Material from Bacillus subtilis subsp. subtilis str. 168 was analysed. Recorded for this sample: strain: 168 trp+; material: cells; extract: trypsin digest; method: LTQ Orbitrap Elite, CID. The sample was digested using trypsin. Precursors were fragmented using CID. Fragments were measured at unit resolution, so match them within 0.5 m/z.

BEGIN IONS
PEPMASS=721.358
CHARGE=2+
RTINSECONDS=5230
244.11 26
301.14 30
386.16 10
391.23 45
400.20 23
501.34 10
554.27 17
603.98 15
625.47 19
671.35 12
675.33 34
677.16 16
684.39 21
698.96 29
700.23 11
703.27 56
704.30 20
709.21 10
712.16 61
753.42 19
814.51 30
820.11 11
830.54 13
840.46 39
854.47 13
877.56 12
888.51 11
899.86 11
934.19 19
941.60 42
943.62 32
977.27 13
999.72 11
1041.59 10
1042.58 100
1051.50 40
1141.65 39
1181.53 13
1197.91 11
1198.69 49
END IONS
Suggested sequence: [+57.0215]-WGVTTSQAYFPK
How sure: 45%
Measured neutral mass: 1440.701 Da
Ion assignments:
| m/z | ion |
|---|---|
| 391.23 | y3 |
| 554.27 | y4 |
| 625.47 | y5 |
| 753.42 | y6 |
| 840.46 | y7 |
| 941.60 | y8 |
| 1042.58 | y9 |
| 1141.65 | y10 |
| 1198.69 | y11 |
| 301.14 | b2 |
| 400.20 | b3 |
| 501.34 | b4 |
| 888.51 | b8 |
| 1051.50 | b9 |
| 671.35 | b6-H2O |
| 1181.53 | b10-NH3 |
| 244.11 | b1 or y2 |
| 712.16 | prec-H2O^2 |